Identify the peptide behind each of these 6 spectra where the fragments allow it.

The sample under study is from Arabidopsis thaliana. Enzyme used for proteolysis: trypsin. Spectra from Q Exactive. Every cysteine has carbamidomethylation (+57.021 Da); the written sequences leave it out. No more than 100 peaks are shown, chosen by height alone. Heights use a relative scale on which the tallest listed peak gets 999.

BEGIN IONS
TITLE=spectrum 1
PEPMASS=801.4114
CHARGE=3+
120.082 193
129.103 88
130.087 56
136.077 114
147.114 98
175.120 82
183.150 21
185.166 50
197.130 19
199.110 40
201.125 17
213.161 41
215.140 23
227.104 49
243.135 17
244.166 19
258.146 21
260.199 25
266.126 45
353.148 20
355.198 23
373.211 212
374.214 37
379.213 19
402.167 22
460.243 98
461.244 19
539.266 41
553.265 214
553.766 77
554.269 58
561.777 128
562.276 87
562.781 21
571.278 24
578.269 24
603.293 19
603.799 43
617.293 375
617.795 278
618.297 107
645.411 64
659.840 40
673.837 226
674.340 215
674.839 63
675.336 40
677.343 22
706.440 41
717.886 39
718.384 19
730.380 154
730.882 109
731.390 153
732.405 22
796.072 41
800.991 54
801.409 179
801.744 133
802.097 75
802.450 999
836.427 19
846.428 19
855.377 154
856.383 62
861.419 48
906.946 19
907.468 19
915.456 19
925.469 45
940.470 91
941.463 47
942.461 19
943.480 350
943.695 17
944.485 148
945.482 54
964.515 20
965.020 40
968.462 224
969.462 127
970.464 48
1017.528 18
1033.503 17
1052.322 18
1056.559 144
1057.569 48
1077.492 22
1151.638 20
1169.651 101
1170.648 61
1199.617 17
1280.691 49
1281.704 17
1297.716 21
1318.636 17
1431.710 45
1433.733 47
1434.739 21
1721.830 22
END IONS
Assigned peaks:
y(1) +K: 147.114
y(3) +PE: 373.211
y(4) +S: 460.243
y(8): 846.428
y(9) +P: 943.480
y(10) +L: 1056.559
y(11) +L: 1169.651
y(12) +Q: 1297.716
y(13) 2+ +H: 717.886
b(8): 855.377
b(9) +I: 968.462
b(10) 2+ +H: 553.265
b(11) 2+ +Q: 617.293
b(12) 2+ +L: 673.837
b(13) 2+ +L: 730.380
b(15) 2+ +PD: 836.427
b(17) 2+ +GT: 915.456
y(1)-H2O: 129.103
y(1)-NH3: 130.087
y(2)-H2O: 258.146
y(3)-H2O: 355.198
y(9)-H2O: 925.469
y(11)-H2O: 1151.638
y(12)-NH3: 1280.691
b(17)-NH3 2+: 906.946
a(9): 940.470
p 3+: 801.409
internal TL-H2O: 197.130
internal PE-CO: 199.110
internal LS: 201.125
internal TL: 215.140
internal PE: 227.104
internal HQ: 266.126
internal IHQ: 379.213
internal PDGTLS: 571.278
F immonium: 120.082
Y immonium: 136.077
y(3) isotope: 374.214
y(4) isotope: 461.244
b(10) 2+ isotope: 553.766
b(10) 2+ 2nd isotope: 554.269
b(11) 2+ isotope: 617.795
b(11) 2+ 2nd isotope: 618.297
b(12) 2+ isotope: 674.340
b(12) 2+ 2nd isotope: 674.839
b(12) 2+ 3rd isotope: 675.336
y(13) 2+ isotope: 718.384
b(13) 2+ isotope: 730.882
b(13) 2+ 2nd isotope: 731.390
p 3+ isotope: 801.744
b(8) isotope: 856.383
y(9) isotope: 944.485
y(9) 2nd isotope: 945.482
b(9) isotope: 969.462
b(9) 2nd isotope: 970.464
y(10) isotope: 1057.569
y(11) isotope: 1170.648
y(12)-NH3 isotope: 1281.704
Peptide candidates:
1) M(ox)S(-h2o)FYTGLGIHQLLPDGTLSPEK 0.55
2) M(ox)SFYT(-h2o)GLGIHQLLPDGTLSPEK 0.35
3) other 0.10

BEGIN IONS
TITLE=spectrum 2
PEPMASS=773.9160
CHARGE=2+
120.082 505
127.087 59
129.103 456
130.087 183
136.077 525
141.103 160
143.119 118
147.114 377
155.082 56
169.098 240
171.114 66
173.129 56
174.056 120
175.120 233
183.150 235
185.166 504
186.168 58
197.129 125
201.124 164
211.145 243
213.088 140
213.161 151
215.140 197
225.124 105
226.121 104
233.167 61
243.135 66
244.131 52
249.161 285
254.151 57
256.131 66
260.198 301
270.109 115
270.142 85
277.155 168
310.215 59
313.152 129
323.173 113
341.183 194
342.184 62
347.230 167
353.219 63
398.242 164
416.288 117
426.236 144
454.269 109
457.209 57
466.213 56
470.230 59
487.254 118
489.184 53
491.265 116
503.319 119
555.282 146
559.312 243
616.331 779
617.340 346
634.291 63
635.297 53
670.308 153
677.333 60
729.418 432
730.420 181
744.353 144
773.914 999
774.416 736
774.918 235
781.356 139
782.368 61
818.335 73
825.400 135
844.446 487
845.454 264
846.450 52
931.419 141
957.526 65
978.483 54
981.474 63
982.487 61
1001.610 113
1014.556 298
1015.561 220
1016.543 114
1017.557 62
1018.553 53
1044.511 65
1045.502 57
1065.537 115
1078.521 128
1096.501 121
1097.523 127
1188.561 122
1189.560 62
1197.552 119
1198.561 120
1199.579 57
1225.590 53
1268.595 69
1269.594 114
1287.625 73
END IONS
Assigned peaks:
y(1) +K: 147.114
y(2) +L: 260.198
y(4) +GV: 416.288
y(5) +S: 503.319
y(10): 1001.610
b(8): 818.335
b(9) +I: 931.419
b(10) +L: 1044.511
b(12) +SG: 1188.561
b(13) +V: 1287.625
y(1)-H2O: 129.103
y(1)-NH3: 130.087
b(13)-H2O: 1269.594
p 2+: 773.914
p 2+ isotope: 774.416
p 2+ 2nd isotope: 774.918
b(12) isotope: 1189.560
Peptide candidates:
1) M(ox)TE(-h2o)SVANSILSGVLK 0.15
2) M(ox)TES(-h2o)VANSILSGVLK 0.10
3) M(ox)T(-h2o)ESVANSILSGVLK 0.10
4) other 0.65

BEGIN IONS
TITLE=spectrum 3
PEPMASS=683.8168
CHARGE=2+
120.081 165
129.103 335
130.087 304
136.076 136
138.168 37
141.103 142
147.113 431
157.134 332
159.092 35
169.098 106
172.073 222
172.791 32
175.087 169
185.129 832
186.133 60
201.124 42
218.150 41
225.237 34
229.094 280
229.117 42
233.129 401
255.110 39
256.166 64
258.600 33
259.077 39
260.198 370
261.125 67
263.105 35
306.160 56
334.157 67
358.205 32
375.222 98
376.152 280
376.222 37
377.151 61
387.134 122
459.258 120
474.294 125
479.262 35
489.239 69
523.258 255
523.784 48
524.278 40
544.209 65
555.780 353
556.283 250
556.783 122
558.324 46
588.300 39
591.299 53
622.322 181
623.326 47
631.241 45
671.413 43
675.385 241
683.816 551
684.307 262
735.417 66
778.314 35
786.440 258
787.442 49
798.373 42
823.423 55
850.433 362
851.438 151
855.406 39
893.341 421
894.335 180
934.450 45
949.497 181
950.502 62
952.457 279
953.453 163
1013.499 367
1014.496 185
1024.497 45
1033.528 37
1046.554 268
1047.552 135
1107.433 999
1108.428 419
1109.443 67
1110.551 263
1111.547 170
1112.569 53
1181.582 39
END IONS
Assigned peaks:
y(1) +K: 147.113
y(2) +I: 260.198
y(3) +D: 375.222
y(4) +V: 474.294
y(7) +SFD: 823.423
y(8) +E: 952.457
b(2) +M(ox)E(-h2o): 259.077
b(5) +GVE: 544.209
b(6) +S: 631.241
b(7) +F: 778.314
b(8) +D: 893.341
b(10) +VD: 1107.433
y(1)-H2O: 129.103
y(1)-NH3: 130.087
y(8)-H2O: 934.450
y(9)-H2O: 1033.528
p 2+: 683.816
F immonium: 120.081
y(3) isotope: 376.222
y(8) isotope: 953.453
b(10) isotope: 1108.428
Peptide candidates:
1) M(ox)E(-h2o)GVESFDVDIK 0.85
2) other 0.15
Cleavages seen: 9 of 11
Residues whose order the peaks leave open: M1-E2, G3-V4

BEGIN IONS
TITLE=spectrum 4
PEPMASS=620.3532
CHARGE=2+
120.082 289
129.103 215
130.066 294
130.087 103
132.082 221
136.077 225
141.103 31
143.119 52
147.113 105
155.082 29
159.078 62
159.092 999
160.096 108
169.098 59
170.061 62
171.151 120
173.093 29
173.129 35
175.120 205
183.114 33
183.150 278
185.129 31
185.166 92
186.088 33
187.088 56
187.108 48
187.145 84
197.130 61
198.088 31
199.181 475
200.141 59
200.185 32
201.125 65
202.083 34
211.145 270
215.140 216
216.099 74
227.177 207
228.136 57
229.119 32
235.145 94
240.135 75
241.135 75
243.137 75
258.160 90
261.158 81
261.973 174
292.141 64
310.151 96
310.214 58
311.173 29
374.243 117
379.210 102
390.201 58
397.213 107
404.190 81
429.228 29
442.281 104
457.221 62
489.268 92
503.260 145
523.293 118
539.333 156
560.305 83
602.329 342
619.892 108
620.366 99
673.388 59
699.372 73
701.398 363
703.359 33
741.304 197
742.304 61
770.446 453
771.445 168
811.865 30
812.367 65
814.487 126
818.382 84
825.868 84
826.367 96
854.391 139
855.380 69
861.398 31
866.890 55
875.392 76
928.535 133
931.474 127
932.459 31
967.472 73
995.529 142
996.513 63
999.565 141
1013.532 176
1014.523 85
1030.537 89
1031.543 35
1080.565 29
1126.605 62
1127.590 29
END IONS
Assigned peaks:
y(1) +K: 147.113
y(3) +GG: 261.158
y(4) +I: 374.243
y(5) +D: 489.268
y(6) +A: 560.305
y(7) +L: 673.388
y(8) +P: 770.446
y(10) +S(fo)Q: 1013.532
y(11) +L: 1126.605
b(2) +IL: 227.177
y(1)-H2O: 129.103
y(1)-NH3: 130.087
y(2)-NH3: 187.108
y(10)-H2O: 995.529
y(10)-NH3: 996.513
a(2): 199.181
internal IGG: 228.136
internal PLAD: 397.213
a(2) isotope: 200.185
y(8) isotope: 771.445
Peptide candidates:
1) ILS(fo)QPLADIGGK 0.90
Cleavages seen: 9 of 11
Residues whose order the peaks leave open: S3-Q4

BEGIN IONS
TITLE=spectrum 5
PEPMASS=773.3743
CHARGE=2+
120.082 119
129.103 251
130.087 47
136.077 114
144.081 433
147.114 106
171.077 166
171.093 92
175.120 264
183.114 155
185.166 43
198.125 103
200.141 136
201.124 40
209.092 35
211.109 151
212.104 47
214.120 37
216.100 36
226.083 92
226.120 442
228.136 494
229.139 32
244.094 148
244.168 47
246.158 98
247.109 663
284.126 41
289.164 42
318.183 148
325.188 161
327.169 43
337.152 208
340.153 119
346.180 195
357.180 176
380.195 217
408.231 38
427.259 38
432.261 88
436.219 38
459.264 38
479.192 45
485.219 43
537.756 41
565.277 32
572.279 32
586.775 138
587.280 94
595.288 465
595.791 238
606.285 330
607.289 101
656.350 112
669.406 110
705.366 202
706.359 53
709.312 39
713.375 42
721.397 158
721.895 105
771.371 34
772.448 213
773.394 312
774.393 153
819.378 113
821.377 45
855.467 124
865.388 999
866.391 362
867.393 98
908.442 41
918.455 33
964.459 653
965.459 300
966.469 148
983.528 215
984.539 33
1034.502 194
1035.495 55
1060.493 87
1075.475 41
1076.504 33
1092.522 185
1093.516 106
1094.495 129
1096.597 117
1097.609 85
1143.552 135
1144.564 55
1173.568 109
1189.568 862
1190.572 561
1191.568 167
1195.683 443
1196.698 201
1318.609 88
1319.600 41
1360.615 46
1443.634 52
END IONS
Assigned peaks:
y(1) +R: 175.120
y(2) +N: 289.164
y(5) +S(fo)TT: 606.285
y(6) +V: 705.366
y(7) +C: 865.388
y(8) +V: 964.459
y(9) +Q: 1092.522
y(10) +P: 1189.568
y(10) 2+: 595.288
y(11) +E: 1318.609
b(2) +LN: 228.136
b(3) +E: 357.180
y(9)-H2O 2+: 537.756
y(10)-NH3 2+: 586.775
b(2)-NH3: 211.109
b(3)-NH3: 340.153
b(4)-H2O: 436.219
a(2): 200.141
internal PQ-CO: 198.125
internal TN: 216.100
internal NE-H2O: 226.083
internal PQ: 226.120
internal NE: 244.094
internal PQV: 325.188
internal PQVC: 485.219
b(2) isotope: 229.139
y(10)-NH3 2+ isotope: 587.280
y(10) 2+ isotope: 595.791
y(5) isotope: 607.289
y(7) isotope: 866.391
y(7) 2nd isotope: 867.393
y(8) isotope: 965.459
y(8) 2nd isotope: 966.469
y(9) isotope: 1093.516
y(10) isotope: 1190.572
y(10) 2nd isotope: 1191.568
Peptide candidates:
1) LNEPQVCVS(fo)TTNR 0.65
2) LNEPQVCVST(fo)TNR 0.20
3) LNEPQVCVSTT(fo)NR 0.05

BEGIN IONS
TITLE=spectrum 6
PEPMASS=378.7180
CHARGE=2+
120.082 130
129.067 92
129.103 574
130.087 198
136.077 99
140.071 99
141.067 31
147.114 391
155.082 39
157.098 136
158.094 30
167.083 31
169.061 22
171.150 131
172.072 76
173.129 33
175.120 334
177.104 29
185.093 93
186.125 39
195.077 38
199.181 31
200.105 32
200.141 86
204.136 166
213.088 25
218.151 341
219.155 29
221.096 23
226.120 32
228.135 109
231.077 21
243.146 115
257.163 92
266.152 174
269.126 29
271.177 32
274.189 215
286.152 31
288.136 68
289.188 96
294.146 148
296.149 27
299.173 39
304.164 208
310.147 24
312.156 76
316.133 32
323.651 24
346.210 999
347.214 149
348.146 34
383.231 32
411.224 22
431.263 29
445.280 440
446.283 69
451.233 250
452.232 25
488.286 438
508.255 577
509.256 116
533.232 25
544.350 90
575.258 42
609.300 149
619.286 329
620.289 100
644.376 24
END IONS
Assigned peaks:
y(1) +K: 147.114
y(2) +A: 218.151
y(3) +A: 289.188
y(4) +G: 346.210
y(5) +V: 445.280
y(6) +V: 544.350
b(2) +(pyro)-ET: 213.088
b(3) +V: 312.156
b(4) +V: 411.224
y(1)-H2O: 129.103
y(1)-NH3: 130.087
y(2)-H2O: 200.141
y(3)-H2O: 271.177
b(2)-H2O: 195.077
b(3)-H2O: 294.146
a(2): 185.093
a(4): 383.231
internal GAA: 200.105
internal VGA: 228.135
internal VGAA: 299.173
y(2) isotope: 219.155
y(4) isotope: 347.214
y(5) isotope: 446.283
Peptide candidates:
1) (pyro)-ETVVGAAK 0.60
2) other 0.40